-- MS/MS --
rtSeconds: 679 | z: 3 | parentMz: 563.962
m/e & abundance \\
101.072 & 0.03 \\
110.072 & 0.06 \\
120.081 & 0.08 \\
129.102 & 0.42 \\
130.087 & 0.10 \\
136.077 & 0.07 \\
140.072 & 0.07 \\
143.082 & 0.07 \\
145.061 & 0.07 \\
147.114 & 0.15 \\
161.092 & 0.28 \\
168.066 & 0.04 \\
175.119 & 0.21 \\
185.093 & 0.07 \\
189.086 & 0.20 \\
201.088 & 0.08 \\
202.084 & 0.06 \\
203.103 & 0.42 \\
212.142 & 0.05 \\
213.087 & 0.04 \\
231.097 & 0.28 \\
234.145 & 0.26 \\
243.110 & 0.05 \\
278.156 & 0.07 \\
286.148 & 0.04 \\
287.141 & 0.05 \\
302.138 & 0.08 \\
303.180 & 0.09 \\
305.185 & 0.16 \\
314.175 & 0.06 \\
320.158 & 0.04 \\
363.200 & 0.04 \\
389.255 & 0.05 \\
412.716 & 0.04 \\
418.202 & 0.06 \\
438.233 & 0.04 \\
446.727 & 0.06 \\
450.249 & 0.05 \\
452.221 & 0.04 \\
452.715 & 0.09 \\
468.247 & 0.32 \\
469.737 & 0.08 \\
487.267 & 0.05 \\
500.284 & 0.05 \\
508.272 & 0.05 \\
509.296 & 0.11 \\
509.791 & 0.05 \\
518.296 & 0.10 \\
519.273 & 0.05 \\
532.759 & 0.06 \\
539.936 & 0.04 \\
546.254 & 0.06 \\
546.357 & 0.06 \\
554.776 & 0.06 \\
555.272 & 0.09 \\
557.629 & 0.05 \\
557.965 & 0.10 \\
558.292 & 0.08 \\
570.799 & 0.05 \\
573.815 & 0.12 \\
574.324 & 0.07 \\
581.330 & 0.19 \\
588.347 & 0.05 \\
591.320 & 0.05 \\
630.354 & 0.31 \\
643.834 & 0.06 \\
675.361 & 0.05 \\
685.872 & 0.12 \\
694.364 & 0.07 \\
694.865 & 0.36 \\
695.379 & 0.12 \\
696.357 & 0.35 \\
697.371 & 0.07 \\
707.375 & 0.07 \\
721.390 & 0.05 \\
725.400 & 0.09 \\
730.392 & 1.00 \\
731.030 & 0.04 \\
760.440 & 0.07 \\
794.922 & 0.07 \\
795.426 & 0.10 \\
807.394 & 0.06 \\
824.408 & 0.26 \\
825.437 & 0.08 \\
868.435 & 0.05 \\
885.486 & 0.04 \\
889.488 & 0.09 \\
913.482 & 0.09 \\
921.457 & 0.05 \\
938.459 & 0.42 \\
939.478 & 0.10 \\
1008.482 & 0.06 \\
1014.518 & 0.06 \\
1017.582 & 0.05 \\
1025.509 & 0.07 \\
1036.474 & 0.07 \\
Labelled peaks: y1 = 175.119, y3 = 389.255, y4 = 518.296, y6 = 760.440, y7 = 889.488, y8 = 1017.582, y8^2 = 509.296, y9^2 = 573.815, y10^2 = 630.354, y11^2 = 694.865, y12^2 = 730.392, y12^3 = 487.267, y13^2 = 794.922, b2 = 231.097, b3 = 302.138, y4-18 = 500.284, y11-18^2 = 685.872, y12-18^2 = 721.390, b2-18 = 213.087, a2 = 203.103, precursor-18^3 = 557.965, precursor-17^3 = 558.292, int AEI = 314.175, y13^2 isotope = 795.426
Matches:
1. TEAEIEKENKEITR, probability 0.99
Elemental formula: C70H120N20O28
Monoisotopic mass: 1688.8581 Da
Matched intensity: 37%
Bonds covered: 11 of 13
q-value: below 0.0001
Protein match: (P)ppGpp synthetase I, SpoT/RelA (Celly_0277, F0RH74)
Observed mass: 1688.864 Da

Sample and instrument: Organisms in this study: Cellulophaga lytica and Pseudosulfitobacter pseudonitzschiae. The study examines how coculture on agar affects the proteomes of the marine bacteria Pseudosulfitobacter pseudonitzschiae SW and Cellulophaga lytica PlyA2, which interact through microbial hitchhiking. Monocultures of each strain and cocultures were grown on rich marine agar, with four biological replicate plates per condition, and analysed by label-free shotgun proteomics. Experimental condition: material: cells from agar colonies; medium: RMAR agar (1.2% agar). Protein cleavage by trypsin. Spectra were acquired by HCD fragmentation; the instrument was Orbitrap Exploris 480.